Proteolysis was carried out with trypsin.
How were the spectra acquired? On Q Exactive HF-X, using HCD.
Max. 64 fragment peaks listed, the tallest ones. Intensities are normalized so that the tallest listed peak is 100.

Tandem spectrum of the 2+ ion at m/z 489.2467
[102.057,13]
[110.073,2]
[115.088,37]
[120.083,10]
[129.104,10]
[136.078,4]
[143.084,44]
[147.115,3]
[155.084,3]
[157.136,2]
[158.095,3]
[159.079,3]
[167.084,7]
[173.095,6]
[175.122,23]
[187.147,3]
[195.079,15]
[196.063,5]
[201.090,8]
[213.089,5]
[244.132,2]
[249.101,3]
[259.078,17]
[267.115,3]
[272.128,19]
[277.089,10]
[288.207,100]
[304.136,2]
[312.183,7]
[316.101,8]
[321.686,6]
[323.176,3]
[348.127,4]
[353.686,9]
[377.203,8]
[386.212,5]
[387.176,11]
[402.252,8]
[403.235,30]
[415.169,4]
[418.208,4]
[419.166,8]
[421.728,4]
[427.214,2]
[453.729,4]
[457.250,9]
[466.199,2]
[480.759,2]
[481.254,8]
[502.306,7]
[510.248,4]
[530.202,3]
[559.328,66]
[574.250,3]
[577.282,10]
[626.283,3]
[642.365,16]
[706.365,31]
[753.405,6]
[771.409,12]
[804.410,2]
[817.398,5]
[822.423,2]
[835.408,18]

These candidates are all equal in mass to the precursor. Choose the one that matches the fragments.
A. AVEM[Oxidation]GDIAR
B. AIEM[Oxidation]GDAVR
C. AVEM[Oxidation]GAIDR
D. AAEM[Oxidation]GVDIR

Pick D, AAEM[Oxidation]GVDIR.

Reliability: 0.99
Labelled peaks: y1 = 175.122, y2 = 288.207, y3 = 403.235, y4 = 502.306, y5 = 559.328, y6 = 706.365, y6 2+ = 353.686, y7 = 835.408, y7 2+ = 418.208, y8 2+ = 453.729, b2 = 143.084, b3 = 272.128, b4 = 419.166, y1-NH3 = 158.095, y3-NH3 = 386.212, y6-CH4SO = 642.365, y6-CH4SO 2+ = 321.686, y7-CH4SO = 771.409, y7-H2O = 817.398, y8-CH4SO 2+ = 421.728, b7-CH4SO = 626.283, a2 = 115.088, a3 = 244.132, parent-CH4SO 2+ = 457.250, internal AE-CO = 173.095, internal AE = 201.090, internal EM[Oxidation]-H2O = 259.078, internal EM[Oxidation] = 277.089, internal M[Oxidation]GV = 304.136, internal AEM[Oxidation] = 348.127, E immonium = 102.057